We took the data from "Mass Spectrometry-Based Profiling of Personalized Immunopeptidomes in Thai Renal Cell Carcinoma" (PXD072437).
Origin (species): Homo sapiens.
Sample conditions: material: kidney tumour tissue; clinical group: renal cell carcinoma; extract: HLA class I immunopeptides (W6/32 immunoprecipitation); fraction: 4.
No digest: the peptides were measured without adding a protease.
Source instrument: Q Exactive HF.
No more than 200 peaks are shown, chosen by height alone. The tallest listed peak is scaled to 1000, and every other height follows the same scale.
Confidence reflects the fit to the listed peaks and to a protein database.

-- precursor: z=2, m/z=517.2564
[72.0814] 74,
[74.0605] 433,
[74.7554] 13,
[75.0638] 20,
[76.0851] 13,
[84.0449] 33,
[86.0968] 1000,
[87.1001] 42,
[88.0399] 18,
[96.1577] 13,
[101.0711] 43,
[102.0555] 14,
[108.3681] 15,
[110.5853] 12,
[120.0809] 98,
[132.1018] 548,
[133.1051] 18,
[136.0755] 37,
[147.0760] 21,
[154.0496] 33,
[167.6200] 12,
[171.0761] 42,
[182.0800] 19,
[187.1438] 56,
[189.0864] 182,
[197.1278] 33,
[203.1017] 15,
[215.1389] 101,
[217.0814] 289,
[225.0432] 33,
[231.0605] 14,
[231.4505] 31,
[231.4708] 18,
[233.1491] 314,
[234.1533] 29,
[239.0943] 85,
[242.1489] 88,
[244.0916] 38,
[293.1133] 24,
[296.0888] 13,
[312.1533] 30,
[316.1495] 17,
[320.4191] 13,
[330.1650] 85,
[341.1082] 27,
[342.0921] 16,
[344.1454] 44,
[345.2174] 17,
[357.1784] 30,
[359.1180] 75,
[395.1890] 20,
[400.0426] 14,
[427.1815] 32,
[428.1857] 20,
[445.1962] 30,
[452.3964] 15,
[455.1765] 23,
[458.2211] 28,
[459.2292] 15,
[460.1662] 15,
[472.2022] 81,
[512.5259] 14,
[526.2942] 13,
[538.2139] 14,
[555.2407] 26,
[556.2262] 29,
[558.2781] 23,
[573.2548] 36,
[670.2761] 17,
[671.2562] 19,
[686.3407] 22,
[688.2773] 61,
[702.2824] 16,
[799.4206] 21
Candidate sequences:
1) SELQDDLTL (99%)
Modifications: none
Mass error: +0.7 ppm
Backbone bonds with an ion: 7 of 8
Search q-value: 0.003
Observed mass: 1032.498 Da
Interpreted peaks: 86.0968 immonium L/I | 132.1018 y1 | 74.0605 immonium T | 233.1491 y2 | 217.0814 b2 | 189.0864 a2 | 215.1389 y2-H2O | 242.1489 LQ internal | 330.1650 b3 | 472.2022 LQDD internal | 359.1180 QDD internal | 688.2773 b6 | 344.1454 DDL internal | 101.0711 immonium Q | 87.1001 immonium L/I M+1 | 244.0916 QD internal | 573.2548 b5 | 84.0449 immonium E-H2O | 312.1533 b3-H2O | 357.1784 LQD internal | 234.1533 y2 M+1 | 556.2262 b5-NH3 | 458.2211 b4 | 555.2407 b5-H2O | 558.2781 y5-H2O | 686.3407 y6-H2O | 799.4206 y7-H2O | 75.0638 immonium T M+1 | 671.2562 b6-NH3 | 88.0399 immonium D | 133.1051 y1 M+1 | 459.2292 b4 M+1 | 102.0555 immonium E | 231.0605 DD internal